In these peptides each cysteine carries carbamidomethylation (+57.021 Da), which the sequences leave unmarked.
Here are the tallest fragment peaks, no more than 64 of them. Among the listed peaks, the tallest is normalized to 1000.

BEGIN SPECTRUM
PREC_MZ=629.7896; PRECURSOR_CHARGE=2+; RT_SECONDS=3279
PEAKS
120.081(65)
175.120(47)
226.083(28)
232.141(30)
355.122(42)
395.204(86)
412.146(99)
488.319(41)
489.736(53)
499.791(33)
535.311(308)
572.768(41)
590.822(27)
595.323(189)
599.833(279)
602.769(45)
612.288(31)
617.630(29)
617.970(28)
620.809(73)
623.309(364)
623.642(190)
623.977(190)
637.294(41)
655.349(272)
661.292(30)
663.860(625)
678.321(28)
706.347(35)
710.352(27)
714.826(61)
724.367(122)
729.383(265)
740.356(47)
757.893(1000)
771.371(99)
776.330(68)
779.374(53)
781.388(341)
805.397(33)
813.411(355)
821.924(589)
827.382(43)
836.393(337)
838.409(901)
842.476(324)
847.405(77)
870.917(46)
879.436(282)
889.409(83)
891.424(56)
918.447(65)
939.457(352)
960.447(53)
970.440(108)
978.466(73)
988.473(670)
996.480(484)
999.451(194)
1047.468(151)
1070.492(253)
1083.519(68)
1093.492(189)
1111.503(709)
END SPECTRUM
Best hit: FN(deam)GTGGESIYGR (very high)
Molecular formula: C54H79N15O20
Error: +1.6 ppm
Cleavages seen: 10 of 11
Neutral mass: 1257.565 Da
Residues the ladder does not order: S8-I9
Matched peaks: y1 at 175.120, y2 at 232.141, y3 at 395.204, y5 at 595.323, y6 at 724.367, y7 at 781.388, y8 at 838.409, y9 at 939.457, y10 at 996.480, y11 at 1111.503, y10-H2O at 978.466, y10-H2O++ at 489.736, y11-H2O at 1093.492, immonium F at 120.081

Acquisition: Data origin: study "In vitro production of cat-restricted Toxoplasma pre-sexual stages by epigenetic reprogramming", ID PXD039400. The study covers Homo sapiens and Toxoplasma gondii RH. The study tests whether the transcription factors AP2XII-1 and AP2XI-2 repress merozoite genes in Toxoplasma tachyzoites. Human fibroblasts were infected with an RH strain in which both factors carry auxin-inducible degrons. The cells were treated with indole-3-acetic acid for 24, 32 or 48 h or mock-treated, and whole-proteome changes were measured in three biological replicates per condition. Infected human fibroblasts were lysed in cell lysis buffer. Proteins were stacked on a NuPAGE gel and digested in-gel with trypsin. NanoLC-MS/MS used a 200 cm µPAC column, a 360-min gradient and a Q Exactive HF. Sample details: strain: RH AP2XII-1 mAID / AP2XI-2 mAID; material: infected human foreskin fibroblast cells; genotype: AP2XII-1 and AP2XI-2 conditional double knockdown (auxin-inducible degron); treatment: indole-3-acetic acid (AP2 depletion); time: 48 h; medium: DMEM with 10% fetal bovine serum. Digestion was done with trypsin. Data were collected on Q Exactive HF.